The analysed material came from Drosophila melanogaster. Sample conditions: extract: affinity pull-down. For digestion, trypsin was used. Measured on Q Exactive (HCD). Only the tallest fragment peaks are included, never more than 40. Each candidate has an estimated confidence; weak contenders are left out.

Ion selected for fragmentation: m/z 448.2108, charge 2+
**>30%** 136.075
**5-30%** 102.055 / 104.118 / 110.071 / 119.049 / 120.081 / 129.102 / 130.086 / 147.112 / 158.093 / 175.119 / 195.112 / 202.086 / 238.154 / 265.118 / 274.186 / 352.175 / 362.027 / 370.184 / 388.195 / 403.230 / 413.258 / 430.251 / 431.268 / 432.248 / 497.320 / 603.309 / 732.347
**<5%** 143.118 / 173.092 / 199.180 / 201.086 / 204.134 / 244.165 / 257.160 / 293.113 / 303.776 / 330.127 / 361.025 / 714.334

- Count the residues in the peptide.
  7 residues.

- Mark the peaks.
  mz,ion
175.119,y1 +R
274.186,y2 +V
403.230,y3 +E
603.309,y5 +AE
732.347,y6 +E
293.113,b2 +YE
158.093,y1-NH3
257.160,y2-NH3
714.334,y6-H2O
265.118,a2
173.092,internal EA-CO
201.086,internal EA
330.127,internal EAE
102.055,immonium E
136.075,immonium Y

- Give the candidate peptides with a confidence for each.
  * YEAEEVR (prob. 0.99)

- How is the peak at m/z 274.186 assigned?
  Identity of m/z 274.186: y2 - the last 2 residues (VR), charge 1+.

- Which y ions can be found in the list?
  y1, y2, y3, y5 and y6.

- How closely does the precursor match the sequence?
  Taking 448.2114 as the calculated m/z, the error equals -1.4 ppm.